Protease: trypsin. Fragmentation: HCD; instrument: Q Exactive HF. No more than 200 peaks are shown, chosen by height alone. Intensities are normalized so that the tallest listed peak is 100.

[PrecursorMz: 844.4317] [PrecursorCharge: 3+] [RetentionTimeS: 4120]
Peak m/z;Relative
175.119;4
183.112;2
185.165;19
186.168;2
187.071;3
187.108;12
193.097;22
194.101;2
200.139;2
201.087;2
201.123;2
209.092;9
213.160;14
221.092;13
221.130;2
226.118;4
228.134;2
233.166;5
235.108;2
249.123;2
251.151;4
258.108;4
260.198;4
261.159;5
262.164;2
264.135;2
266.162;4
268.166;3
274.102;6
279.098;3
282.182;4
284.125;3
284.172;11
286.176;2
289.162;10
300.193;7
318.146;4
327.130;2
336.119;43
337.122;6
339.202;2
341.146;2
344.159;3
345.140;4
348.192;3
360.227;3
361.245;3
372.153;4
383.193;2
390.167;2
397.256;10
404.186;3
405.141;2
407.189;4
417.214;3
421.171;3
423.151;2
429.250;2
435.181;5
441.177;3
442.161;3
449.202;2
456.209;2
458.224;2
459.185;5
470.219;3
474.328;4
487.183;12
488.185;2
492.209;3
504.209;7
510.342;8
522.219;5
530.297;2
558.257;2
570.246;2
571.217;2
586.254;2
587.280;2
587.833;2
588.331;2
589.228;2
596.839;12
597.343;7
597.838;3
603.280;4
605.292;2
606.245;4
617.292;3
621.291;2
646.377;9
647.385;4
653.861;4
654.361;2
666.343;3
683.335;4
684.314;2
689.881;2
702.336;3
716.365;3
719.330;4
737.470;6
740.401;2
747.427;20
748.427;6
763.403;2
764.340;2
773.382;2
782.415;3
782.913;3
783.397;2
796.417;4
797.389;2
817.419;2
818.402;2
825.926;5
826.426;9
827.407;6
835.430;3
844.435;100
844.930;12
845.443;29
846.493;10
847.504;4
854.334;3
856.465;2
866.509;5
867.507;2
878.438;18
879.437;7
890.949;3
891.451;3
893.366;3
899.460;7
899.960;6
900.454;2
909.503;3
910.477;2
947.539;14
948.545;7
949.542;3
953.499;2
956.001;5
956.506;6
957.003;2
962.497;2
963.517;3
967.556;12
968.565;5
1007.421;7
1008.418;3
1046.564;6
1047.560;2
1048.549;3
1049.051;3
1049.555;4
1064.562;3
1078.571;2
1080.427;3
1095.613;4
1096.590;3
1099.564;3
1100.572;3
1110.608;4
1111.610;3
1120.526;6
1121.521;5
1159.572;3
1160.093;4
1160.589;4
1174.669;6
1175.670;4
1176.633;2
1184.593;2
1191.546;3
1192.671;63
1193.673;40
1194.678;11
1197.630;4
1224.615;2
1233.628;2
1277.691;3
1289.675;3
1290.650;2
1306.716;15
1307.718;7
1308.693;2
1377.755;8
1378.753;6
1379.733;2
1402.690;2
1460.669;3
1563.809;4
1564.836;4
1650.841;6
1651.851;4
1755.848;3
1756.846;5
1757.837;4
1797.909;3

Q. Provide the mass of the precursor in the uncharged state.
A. Neutral mass = 3 × (m/z − 1.00728) = 2530.273 Da.

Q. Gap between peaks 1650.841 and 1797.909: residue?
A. A gap of 147.068 fits phenylalanine (F), residue mass 147.068.

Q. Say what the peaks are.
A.
185.17  VL-CO internal
186.17  VL-CO internal iso1
187.07  GE internal
187.11  VS internal
193.10  a2
194.10  a2 iso1
200.14  NI-CO internal
201.09  EA internal
213.16  VL internal
221.09  b2
226.12  PQ internal
228.13  NI internal
233.17  LF-CO internal
235.11  FS internal
251.15  LH internal
258.11  GEA internal
261.16  LF internal
266.16  y2-H2O
268.17  VSV-H2O internal
274.10  SGE internal
279.10  YD internal
282.18  SVL-H2O internal
284.17  y2
286.18  VSV internal
300.19  SVL internal
327.13  TEN-H2O internal
336.12  b3
337.12  b3 iso1
345.14  TEN internal
348.19  LFS internal
360.23  VLF internal
372.15  GEAN internal
397.26  y3
407.19  a4
421.17  FSGE internal
435.18  b4
456.21  PQTE internal
458.22  TENI internal
504.21  b5-H2O
510.34  y4
522.22  b5
587.83  y10-H2O²⁺
588.33  y10-NH3²⁺
596.84  y10²⁺
597.34  y10²⁺ iso1
603.28  b6-H2O
621.29  b6
653.86  y11²⁺
654.36  y11²⁺ iso1
683.34  PQTENI internal
716.37  b7-H2O
737.47  y6
782.42  y14²⁺
782.91  y14²⁺ iso1
817.42  y15-NH3²⁺
825.93  y15²⁺
826.43  y15²⁺ iso1
844.44  precursor³⁺
866.51  y7
867.51  y7 iso1
890.95  y16-NH3²⁺
891.45  y16-NH3²⁺ iso1
899.46  y16²⁺
899.96  y16²⁺ iso1
900.45  y16²⁺ iso2
956.00  y17²⁺
956.51  y17²⁺ iso1
957.00  y17²⁺ iso2
967.56  y8
968.57  y8 iso1
1095.61  y9
1174.67  y10-H2O
1175.67  y10-H2O iso1
1192.67  y10
1193.67  y10 iso1
1194.68  y10 iso2
1289.68  y11-NH3
1306.72  y11
1307.72  y11 iso1
1377.76  y12
1378.75  y12 iso1
1563.81  y14
1650.84  y15
1651.85  y15 iso1
1797.91  y16

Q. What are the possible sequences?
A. GYDVSVLFSGEANPQTENIILHK
Posterior probability: 0.99

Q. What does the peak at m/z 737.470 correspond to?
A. m/z 737.470 represents y6, namely the last 6 residues (NIILHK), charge 1+.

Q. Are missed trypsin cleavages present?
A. It has none.